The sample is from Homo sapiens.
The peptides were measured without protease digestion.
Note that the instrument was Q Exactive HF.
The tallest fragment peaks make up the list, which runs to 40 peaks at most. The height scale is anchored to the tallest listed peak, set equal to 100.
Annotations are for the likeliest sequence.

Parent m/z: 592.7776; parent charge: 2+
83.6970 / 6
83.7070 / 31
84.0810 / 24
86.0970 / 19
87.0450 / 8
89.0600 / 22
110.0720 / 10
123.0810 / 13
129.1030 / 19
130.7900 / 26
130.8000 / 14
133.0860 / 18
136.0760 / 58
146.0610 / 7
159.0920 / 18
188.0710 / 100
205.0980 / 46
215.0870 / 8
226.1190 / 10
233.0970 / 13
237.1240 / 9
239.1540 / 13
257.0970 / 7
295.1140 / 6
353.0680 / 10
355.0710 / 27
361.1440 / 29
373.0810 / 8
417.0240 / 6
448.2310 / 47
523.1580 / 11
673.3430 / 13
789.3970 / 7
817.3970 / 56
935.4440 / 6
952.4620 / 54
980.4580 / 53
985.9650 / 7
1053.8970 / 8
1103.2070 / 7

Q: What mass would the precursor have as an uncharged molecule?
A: 1183.541 Da [(m/z − 1.00728) × 2].

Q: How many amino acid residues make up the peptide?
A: It has 9 residues.

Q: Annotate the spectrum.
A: 136.0760 = Y immonium | 159.0920 = W immonium | 205.0980 = y1 | 448.2310 = b3 | 673.3430 = b5 | 789.3970 = a7 | 817.3970 = b7 | 952.4620 = a8 | 980.4580 = b8

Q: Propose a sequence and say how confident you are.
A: RYQPQSGYW (prob. 99%)